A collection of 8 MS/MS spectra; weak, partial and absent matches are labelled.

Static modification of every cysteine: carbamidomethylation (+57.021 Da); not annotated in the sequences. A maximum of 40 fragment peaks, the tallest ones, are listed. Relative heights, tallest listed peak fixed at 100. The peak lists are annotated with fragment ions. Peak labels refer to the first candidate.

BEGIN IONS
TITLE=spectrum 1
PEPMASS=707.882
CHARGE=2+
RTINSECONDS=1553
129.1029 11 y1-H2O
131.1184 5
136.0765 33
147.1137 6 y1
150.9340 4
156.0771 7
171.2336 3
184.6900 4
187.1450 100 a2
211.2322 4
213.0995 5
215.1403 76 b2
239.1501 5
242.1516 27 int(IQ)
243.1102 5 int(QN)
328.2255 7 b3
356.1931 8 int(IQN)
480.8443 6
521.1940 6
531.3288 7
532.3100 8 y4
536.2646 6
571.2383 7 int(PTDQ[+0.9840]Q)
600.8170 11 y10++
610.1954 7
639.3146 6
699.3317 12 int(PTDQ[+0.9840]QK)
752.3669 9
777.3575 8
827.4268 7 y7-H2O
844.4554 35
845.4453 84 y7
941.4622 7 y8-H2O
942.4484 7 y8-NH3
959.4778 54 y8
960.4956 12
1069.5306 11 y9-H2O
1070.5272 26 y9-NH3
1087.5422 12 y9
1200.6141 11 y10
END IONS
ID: TIIQNPTDQ[+0.9840]QKK
Probability correct: 60%
Lower-ranked matches: TIIQNPTDQQ[+0.9840]KK (35%)
Too few site-determining ions to place the modification firmly.

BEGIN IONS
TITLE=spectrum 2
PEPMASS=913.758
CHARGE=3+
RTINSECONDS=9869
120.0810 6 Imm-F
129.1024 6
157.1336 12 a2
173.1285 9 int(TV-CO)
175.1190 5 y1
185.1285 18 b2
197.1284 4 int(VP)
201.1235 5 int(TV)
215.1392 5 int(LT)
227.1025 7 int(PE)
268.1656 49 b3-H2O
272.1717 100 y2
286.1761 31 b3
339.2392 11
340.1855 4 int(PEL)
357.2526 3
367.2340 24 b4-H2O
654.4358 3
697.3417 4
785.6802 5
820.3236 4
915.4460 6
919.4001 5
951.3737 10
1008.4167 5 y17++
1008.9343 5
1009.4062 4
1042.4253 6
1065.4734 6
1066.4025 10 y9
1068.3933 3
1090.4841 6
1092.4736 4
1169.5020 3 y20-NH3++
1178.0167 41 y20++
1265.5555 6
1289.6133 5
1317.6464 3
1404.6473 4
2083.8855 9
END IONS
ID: ALTVPELTQQMFDAKN[+0.9840]MMAACDPR
Probability correct: 90%

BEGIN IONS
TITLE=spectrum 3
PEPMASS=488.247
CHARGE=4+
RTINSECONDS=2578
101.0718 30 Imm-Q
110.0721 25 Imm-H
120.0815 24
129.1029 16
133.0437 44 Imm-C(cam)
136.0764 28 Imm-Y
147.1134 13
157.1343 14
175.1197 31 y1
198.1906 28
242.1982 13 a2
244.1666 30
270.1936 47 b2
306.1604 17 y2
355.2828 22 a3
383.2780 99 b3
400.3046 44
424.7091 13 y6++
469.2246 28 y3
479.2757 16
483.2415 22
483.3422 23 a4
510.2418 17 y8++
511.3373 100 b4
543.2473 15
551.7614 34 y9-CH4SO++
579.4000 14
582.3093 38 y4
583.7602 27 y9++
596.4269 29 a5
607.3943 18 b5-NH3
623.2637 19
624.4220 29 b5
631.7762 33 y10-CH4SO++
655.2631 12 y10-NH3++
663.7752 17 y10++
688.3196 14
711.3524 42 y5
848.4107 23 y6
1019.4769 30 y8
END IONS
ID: RILQLCM[+15.9949]GNHELYMR
Probability correct: 99%

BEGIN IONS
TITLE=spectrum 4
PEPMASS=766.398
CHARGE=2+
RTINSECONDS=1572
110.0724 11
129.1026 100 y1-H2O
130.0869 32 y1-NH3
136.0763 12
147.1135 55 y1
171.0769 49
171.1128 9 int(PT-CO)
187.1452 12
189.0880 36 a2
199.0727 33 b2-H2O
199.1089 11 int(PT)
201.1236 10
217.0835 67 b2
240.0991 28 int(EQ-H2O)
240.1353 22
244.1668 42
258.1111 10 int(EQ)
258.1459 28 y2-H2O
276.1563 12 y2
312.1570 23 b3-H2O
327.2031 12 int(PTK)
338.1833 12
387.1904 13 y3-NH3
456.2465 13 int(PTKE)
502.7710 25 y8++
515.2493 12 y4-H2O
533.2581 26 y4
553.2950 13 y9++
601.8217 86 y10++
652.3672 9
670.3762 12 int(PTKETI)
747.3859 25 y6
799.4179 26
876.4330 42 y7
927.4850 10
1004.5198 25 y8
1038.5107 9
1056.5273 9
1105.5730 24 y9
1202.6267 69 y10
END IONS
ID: N[+0.9840]TLPTKETIEQEK
Probability correct: 99%

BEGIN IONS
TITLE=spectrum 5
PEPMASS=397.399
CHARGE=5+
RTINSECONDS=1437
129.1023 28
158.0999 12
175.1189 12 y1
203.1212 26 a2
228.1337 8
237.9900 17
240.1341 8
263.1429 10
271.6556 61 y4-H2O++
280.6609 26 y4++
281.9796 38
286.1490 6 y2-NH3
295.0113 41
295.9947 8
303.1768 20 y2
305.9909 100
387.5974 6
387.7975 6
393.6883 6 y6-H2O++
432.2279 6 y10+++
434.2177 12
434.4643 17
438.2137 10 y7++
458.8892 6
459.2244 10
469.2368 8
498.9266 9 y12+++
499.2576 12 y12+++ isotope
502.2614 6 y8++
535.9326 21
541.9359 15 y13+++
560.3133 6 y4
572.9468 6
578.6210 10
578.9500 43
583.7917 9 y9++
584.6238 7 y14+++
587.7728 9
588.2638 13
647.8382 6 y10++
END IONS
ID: MVQEAEKYKAEDEKQR isolated at M+1
Probability correct: 90%

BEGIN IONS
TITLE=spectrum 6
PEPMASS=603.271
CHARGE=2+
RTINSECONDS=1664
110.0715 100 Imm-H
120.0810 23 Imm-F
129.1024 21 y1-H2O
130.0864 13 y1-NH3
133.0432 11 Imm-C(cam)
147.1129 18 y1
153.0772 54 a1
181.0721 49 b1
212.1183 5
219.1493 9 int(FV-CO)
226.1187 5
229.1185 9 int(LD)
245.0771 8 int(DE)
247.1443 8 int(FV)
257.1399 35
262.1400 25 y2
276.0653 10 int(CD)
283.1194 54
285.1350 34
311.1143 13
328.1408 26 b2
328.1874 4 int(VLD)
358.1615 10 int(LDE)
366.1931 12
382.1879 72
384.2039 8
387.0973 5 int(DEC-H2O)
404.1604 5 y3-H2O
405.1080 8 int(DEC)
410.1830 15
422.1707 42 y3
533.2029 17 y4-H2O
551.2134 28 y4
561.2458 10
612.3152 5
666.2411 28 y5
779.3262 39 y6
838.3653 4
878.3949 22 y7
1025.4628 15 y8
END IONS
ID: [+43.0058]-HFVLDECDK
Probability correct: 90%

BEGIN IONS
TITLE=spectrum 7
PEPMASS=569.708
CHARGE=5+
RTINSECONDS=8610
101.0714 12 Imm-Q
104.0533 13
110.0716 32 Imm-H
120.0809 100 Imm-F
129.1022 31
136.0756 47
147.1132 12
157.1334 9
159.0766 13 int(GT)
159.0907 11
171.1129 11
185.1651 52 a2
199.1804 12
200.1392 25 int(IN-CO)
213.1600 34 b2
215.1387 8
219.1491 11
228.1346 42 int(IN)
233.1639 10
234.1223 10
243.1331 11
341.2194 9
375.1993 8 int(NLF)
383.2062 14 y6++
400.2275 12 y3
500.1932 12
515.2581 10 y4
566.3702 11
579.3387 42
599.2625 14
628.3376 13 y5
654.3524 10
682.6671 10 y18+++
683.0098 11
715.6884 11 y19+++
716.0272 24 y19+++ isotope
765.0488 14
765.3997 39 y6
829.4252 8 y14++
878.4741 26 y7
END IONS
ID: VLINLFVGTDDKN[+0.9840]SVNHVIHIDQPR
Probability correct: 30%
Lower-ranked matches: VLINLFVGTDDKNSVN[+0.9840]HVIHIDQPR (30%); VLIN[+0.9840]LFVGTDDKNSVNHVIHIDQPR (20%); VLINLFVGTDDKNSVNHVIHIDQPR isolated at M+1 (10%)

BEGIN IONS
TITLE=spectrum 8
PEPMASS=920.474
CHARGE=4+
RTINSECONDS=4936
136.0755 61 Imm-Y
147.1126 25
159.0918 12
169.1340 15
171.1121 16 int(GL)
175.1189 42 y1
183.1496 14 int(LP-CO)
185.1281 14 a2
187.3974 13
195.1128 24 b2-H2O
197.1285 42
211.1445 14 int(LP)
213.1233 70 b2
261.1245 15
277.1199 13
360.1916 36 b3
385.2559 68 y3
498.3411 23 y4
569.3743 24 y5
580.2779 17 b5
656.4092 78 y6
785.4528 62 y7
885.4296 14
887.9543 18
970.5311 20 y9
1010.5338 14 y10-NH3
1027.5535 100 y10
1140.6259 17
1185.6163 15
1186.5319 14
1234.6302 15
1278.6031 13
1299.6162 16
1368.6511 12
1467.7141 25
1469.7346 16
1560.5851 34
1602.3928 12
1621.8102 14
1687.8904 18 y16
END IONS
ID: [+42.0106]-LGFYGLDESDLDKVFHLPTTTFIGGQESALPLR
Probability correct: 90%

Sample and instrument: Organism(s): Homo sapiens. Protein digestion was performed with trypsin. The experiment used HCD for fragmentation.